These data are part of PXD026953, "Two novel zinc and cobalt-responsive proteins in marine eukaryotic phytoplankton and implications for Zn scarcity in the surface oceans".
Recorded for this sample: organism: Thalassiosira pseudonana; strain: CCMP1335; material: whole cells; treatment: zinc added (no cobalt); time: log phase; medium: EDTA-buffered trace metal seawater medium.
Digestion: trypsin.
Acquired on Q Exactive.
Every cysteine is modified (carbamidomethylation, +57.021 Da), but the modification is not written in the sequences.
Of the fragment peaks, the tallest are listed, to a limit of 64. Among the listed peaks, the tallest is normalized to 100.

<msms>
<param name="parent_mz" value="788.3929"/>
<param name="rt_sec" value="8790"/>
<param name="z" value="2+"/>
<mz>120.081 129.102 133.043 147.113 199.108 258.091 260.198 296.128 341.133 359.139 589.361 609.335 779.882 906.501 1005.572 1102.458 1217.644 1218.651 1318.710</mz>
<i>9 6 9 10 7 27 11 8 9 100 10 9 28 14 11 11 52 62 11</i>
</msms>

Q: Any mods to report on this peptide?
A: None to report.

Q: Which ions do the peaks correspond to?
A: 147.113 y1, 260.198 y2, 589.361 y5, 906.501 y8, 1005.572 y9, 1217.644 y11, 609.335 y11++, 1318.710 y12, 258.091 b2, 359.139 b3, 1102.458 b10, 129.102 y1-H2O, 341.133 b3-H2O, 133.043 a1, 779.882 precursor-NH3++, 199.108 internal-PT, 1218.651 y11 iso1

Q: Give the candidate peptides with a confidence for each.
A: CPTPDVSMVDLTIK - almost certain, 99%

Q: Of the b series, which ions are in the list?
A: b2, b3 and b10.

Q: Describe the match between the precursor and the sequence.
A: By calculation the m/z is 788.3915, which means an error of +1.8 ppm.

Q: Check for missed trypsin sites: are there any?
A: Missed cleavages: none.

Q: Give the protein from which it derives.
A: Glyceraldehyde-3-phosphate dehydrogenase (GAPD4, B8C303, Thalassiosira pseudonana), residues 243 to 256.